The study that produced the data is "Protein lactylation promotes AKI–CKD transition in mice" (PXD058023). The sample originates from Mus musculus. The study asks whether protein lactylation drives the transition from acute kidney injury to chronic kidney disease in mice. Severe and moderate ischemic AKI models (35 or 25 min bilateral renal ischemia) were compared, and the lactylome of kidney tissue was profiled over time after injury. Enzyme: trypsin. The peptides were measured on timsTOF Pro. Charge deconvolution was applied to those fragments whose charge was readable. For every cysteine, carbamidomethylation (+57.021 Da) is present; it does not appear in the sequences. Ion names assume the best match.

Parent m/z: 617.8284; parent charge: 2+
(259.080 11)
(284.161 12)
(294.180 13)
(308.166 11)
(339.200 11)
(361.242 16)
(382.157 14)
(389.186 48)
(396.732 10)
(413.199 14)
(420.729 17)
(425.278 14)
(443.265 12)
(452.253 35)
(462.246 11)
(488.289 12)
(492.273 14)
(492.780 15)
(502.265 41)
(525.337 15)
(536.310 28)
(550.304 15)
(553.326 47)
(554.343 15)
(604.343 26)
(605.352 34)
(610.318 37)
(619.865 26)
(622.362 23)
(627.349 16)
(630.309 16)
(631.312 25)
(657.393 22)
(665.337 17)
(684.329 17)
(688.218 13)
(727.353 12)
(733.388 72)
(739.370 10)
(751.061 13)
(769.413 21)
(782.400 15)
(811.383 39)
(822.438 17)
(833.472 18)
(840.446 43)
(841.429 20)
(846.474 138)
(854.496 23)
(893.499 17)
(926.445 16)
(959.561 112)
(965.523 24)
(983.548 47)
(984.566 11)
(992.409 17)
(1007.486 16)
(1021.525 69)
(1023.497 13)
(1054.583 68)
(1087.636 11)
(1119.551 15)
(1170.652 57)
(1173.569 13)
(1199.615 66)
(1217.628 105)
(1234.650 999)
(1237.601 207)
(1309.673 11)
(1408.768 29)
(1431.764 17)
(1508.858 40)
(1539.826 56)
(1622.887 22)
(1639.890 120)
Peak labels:
361.242 y2
604.343 y4
733.388 y5
846.474 y6
959.561 y7
1087.636 y8
389.186 b3
502.265 b4
631.312 b5
1234.650 prec
First choice: M[+15.9949]QILEGWK[+86.0368]K
Certainty: 30%
Other possibilities: M[+15.9949]QILEGWKK[+86.0368] (10%)
The site of the modification is ambiguous.
Measured neutral mass: 1233.642 Da